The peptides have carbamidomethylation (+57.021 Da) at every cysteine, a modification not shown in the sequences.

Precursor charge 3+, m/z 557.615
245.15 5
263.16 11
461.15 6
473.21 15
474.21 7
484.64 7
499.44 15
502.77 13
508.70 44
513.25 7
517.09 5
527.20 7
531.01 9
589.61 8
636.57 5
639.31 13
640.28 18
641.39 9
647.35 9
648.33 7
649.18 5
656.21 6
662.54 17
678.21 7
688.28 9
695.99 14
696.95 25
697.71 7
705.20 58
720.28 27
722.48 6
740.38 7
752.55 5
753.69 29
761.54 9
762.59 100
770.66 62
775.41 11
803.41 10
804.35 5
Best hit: MTDKYTKVKAELDE - confident, 99%
Explained intensity: 66%
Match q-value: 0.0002
Precursor neutral mass: 1669.823 Da
Fragment ions: [(263.16, "y2"), (803.41, "y7"), (517.09, "y9 2+"), (662.54, "y11 2+"), (720.28, "y12 2+"), (770.66, "y13 2+"), (639.31, "b5"), (740.38, "b6"), (705.20, "b12 2+"), (762.59, "b13 2+"), (508.70, "b13 3+"), (245.15, "y2-H2O"), (761.54, "y13-H2O 2+"), (722.48, "b6-H2O"), (695.99, "b12-H2O 2+"), (753.69, "b13-H2O 2+"), (804.35, "y7 isotope")]

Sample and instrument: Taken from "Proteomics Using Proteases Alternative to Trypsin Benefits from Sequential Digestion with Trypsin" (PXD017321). Derived from Schizosaccharomyces pombe OY26. Instrument: LTQ Orbitrap Elite (fragmentation by CID). MS2 resolution: low (0.5 m/z tolerance).